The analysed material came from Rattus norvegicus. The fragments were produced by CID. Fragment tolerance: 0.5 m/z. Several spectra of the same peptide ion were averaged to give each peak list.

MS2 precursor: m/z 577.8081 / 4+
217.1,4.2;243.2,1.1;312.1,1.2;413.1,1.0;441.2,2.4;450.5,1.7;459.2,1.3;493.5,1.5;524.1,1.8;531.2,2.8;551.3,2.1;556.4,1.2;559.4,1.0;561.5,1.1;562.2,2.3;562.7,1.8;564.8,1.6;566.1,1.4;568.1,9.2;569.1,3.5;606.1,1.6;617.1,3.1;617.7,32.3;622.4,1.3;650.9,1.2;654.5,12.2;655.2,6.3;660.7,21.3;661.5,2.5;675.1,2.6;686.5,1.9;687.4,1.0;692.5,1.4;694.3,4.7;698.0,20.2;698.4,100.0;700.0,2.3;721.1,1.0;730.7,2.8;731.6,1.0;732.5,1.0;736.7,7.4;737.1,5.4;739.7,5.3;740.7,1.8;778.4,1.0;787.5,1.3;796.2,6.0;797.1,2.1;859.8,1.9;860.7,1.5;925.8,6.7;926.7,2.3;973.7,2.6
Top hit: TDLEMQIENLKEELAYLKK, 99%
Calculated monoisotopic mass: 2307.2032 Da
Intensity explained: 66%
Bonds covered: 7 of 18
Protein match: Keratin, type I cytoskeletal 19 (Krt19, Q63279)
Position in protein: 201-219
Peak labels: y17+++ = 698.4, y10++ or y15+++ = 617.7, y16+++ = 660.7, y16-H2O+++ = 654.5, y14-H2O+++ or y14-NH3+++ = 568.1, y15++ = 925.8, y13++ = 796.2, y12++ = 739.7, b2 = 217.1, y13+++ = 531.2, y11++ = 675.1, b4-H2O = 441.2, y4 = 551.3